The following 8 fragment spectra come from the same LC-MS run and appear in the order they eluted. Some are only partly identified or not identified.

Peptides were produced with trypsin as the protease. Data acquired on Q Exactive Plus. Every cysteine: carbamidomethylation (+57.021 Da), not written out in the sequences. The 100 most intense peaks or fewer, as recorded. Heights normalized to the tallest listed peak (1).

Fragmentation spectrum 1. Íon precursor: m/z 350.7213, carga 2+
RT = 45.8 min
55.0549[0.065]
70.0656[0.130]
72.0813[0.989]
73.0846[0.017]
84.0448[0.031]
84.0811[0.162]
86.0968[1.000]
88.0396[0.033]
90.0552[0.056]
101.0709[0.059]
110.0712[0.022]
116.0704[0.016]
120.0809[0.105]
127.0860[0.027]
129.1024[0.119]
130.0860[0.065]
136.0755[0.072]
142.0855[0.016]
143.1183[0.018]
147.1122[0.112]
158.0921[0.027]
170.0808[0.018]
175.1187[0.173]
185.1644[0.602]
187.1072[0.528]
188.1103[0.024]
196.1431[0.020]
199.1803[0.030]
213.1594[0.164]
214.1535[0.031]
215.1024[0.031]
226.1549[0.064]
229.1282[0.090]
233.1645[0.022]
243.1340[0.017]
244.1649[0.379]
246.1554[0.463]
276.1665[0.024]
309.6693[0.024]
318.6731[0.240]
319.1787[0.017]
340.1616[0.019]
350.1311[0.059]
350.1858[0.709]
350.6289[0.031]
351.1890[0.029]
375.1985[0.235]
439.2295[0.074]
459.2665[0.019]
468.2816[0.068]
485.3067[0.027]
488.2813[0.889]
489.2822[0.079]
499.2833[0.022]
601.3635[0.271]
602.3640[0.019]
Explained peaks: none made
Possible peptides: no reliable match

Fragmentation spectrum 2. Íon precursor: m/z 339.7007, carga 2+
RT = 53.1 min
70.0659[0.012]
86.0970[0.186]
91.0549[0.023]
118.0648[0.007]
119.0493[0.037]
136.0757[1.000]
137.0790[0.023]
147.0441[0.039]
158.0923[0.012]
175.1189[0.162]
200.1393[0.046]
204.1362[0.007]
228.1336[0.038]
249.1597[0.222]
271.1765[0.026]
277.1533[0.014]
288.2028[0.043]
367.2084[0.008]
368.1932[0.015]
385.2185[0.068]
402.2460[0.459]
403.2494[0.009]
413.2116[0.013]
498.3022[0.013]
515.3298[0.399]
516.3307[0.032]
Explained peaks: none made
Possible peptides: none found

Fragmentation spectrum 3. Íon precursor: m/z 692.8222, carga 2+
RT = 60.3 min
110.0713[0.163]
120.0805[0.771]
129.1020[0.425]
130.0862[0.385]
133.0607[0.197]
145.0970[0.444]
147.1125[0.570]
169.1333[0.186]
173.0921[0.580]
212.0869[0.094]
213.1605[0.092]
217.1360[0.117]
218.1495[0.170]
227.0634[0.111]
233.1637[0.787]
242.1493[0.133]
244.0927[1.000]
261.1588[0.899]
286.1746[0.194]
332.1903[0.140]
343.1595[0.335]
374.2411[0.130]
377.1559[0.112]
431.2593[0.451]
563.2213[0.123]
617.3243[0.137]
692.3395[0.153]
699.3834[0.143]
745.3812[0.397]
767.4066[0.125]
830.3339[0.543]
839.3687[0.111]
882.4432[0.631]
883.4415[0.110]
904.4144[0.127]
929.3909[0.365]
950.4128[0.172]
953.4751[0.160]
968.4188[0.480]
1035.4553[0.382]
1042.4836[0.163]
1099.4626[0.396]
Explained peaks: 129.1020 y1-H2O; 130.0862 y1-NH3; 147.1125 y1; 227.0634 b2-NH3; 244.0927 b2; 343.1595 b3; 830.3339 y7; 929.3909 y8; 1042.4836 y9
Possible peptides:
1) DQVLVSCDTGYK, favoured

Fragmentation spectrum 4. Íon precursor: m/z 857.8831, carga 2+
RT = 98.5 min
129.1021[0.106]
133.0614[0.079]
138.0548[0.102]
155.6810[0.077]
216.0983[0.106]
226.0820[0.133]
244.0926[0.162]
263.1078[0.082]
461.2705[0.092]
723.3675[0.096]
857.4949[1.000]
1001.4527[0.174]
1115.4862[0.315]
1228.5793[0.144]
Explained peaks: 129.1021 y1-H2O; 216.0983 a2; 226.0820 b2-H2O; 244.0926 b2; 461.2705 y4; 723.3675 y6; 1001.4527 y8; 1115.4862 y9; 1228.5793 y10
Possible peptides:
1) NENELNYDFDNSLK, probable
Calculated monoisotopic mass: 1713.7482 Da
Cleavages seen: 6 of 13
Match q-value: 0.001
Protein match: Karyopherin beta, putative (PBANKA_1238800, A0A509ANR0)
Taxon: Plasmodium berghei

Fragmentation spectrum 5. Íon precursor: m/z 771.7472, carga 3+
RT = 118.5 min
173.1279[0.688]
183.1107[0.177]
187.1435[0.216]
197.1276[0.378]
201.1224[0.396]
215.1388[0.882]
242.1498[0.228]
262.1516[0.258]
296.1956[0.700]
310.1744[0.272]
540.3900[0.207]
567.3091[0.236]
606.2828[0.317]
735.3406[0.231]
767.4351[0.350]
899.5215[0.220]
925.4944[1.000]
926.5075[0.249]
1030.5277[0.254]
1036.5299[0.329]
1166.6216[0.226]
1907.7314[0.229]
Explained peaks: 173.1279 int. TV-CO; 183.1107 int. TV-H2O; 187.1435 a2; 197.1276 b2-H2O; 201.1224 int. TV; 215.1388 b2; 242.1498 int. LQ; 296.1956 b3-H2O; 310.1744 y2; 567.3091 y5; 767.4351 y7; 925.4944 y9; 1030.5277 b10-H2O; 1036.5299 y10-NH3; 1166.6216 y11
Possible peptides:
1) ITVVYAENGTVLQGTTVASVYK, probable
Calculated monoisotopic mass: 2312.2264 Da
Cleavages seen: 6 of 21
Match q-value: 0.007

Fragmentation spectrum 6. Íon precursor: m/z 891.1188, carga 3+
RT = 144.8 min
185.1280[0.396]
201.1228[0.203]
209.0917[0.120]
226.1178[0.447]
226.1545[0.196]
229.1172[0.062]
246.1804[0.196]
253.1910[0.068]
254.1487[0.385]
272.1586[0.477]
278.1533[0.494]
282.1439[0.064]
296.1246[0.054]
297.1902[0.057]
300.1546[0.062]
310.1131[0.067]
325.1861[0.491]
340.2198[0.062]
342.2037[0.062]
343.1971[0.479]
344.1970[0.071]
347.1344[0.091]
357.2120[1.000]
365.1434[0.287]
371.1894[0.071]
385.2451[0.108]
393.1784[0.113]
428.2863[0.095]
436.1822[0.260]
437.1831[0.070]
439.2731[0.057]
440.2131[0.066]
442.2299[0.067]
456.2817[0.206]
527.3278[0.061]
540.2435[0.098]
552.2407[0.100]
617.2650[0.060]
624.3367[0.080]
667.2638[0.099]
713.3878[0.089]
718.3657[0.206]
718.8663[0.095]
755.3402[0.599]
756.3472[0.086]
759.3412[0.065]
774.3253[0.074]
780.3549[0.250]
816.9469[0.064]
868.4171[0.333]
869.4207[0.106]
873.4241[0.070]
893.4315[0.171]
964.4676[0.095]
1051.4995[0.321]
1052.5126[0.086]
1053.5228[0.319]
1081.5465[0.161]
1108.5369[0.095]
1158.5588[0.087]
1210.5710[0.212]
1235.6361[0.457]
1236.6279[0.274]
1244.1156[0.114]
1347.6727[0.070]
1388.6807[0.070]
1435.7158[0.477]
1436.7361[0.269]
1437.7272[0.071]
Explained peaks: none made
Possible peptides: not identified

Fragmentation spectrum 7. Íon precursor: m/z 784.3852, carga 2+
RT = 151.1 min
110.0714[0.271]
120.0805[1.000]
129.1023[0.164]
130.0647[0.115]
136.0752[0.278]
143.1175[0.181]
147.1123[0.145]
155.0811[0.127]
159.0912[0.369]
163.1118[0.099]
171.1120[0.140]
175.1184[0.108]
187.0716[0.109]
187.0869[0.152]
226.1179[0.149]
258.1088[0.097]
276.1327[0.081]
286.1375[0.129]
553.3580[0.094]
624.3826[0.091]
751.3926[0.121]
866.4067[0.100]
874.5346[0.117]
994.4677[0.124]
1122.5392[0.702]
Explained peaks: 120.0805 immonium F; 143.1175 a2; 171.1120 b2; 175.1184 y1; 276.1327 int. FQ; 751.3926 y6; 866.4067 y7; 994.4677 y8; 1122.5392 y10
Possible peptides:
1) LGFQGAQDLANMFR, probable
Calculated monoisotopic mass: 1566.7613 Da
Cleavages seen: 6 of 13
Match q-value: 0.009

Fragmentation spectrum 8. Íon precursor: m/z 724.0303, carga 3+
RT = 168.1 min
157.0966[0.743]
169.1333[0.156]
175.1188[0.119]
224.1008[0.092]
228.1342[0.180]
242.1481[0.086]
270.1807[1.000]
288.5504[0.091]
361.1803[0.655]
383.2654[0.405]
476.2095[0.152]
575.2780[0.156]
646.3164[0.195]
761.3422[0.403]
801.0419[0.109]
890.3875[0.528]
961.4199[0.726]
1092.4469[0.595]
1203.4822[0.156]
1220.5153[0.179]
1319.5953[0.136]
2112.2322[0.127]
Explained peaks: none made
Possible peptides: unidentified